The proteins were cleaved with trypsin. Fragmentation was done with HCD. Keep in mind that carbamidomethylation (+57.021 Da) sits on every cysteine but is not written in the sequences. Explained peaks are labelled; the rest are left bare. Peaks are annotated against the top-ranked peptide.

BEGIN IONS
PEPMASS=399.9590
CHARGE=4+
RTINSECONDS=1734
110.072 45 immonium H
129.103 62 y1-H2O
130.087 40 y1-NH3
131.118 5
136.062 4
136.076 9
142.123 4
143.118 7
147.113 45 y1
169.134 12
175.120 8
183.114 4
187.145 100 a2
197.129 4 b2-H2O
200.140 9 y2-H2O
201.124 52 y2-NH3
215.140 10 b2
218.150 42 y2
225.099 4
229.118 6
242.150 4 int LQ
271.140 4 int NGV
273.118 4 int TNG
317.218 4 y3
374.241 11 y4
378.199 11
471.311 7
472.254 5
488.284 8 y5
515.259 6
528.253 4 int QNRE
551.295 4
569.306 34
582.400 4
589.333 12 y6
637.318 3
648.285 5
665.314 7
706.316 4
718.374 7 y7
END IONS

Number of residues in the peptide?
14 amino acid residues.

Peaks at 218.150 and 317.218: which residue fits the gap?
The gap amounts to 99.068; the matching residue is valine (V) at residue mass 99.068.

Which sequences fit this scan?
TLQNREHETNGVAK - 0.99